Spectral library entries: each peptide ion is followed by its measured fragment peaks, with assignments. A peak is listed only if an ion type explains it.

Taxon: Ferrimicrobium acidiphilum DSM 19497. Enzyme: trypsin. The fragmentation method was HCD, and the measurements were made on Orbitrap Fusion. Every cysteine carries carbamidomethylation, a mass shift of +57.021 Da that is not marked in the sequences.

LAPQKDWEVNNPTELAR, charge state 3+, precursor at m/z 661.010
157.134 192 a2
175.119 58 y1
185.129 164 b2
215.140 190 internal EL-CO
226.120 70 internal PQ
243.135 112 internal EL
343.696 244 y6++
354.214 51 internal PQK
359.241 67 y3
469.240 45 internal PQKD
488.283 80 y4
589.332 146 y5
599.638 192 y15+++
599.972 284 y15+++ isotope
655.324 51 internal PQKDW
668.371 69 y6-H2O
686.384 999 y6
784.365 133 internal PQKDWE
786.392 71 y13++
800.427 248 y7
890.443 167 y15-NH3++
890.941 203 y15-NH3++ isotope
898.951 449 y15++
899.451 637 y15++ isotope
914.469 317 y8
934.470 48 y16++
968.481 112 b8
1013.535 74 y9
1067.547 55 b9
Estimated probability: 0.99

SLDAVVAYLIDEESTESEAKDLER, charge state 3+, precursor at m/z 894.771
173.129 180 a2
201.123 85 b2
316.151 149 b3
387.188 252 b4
417.251 52 y3
447.263 73 internal VAYL
458.260 93 a5
468.247 148 b5-H2O
486.257 203 b5
532.273 59 y4
585.321 66 b6
656.353 66 b7
819.373 118 y14++
875.904 277 y15++
932.452 297 y16++
1013.977 444 y17++
1014.480 602 y17++ isotope
1049.500 733 y18++
1099.032 999 y19++
1148.574 159 y20++
1149.066 360 y20++ isotope
1184.076 105 y21++
1241.598 193 y22++
1242.104 500 y22++ isotope
1264.623 84 y11
1522.685 79 y13
1637.733 94 y14
Estimated probability: 0.99